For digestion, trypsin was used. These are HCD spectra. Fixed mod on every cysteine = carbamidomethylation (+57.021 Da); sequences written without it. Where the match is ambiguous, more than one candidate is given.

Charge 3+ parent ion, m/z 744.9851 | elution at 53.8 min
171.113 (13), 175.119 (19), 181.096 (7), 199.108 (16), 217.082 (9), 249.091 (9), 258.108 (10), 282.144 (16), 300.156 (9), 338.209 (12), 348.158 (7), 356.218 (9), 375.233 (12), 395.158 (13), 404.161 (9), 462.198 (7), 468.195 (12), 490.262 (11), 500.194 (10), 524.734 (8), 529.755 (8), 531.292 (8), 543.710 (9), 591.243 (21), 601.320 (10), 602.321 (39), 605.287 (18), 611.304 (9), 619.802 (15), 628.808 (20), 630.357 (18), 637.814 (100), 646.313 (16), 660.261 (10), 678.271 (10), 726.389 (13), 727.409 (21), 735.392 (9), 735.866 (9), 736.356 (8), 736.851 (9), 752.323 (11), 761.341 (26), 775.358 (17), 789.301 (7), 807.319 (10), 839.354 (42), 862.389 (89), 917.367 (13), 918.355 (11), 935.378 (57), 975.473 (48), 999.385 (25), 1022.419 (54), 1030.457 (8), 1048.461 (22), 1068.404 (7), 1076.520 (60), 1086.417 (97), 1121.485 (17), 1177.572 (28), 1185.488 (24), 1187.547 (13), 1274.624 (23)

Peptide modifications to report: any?
Yes, oxidation on M1 and oxidation on M14.

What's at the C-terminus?
Residue: arginine (R).

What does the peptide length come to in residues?
19 residues.

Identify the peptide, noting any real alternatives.
M(ox)TVNESEQLVSCSM(ox)DDTVR
Certainty: very high, 99%
Lower-ranked matches: none

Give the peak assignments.
y1 at 175.119, b2 at 249.091, b3 at 348.158, y3 at 375.233, b4 at 462.198, y8-CH4SO^2 at 468.195, y4 at 490.262, y8^2 at 500.194, y9^2 at 543.710, b5 at 591.243, y5 at 605.287, b6-H2O at 660.261, b6 at 678.271, y6 at 752.323, y7-CH4SO at 775.358, b7-H2O at 789.301, b7 at 807.319, y7 at 839.354, b8-H2O at 917.367, b8-NH3 at 918.355, b8 at 935.378, y8 at 999.385, y9-CH4SO at 1022.419, b9-H2O at 1030.457, b9 at 1048.461, y9-H2O at 1068.404, y9 at 1086.417, y10-CH4SO at 1121.485, y10 at 1185.488
Probable co-eluting peptide: TDPTTLTDDEINR, charge 2, m/z 745.85; its peaks: b2 at 217.082, y5 at 646.313, y6 at 761.341, y7 at 862.389, y8 at 975.473, y9 at 1076.520, y10 at 1177.572, y11 at 1274.624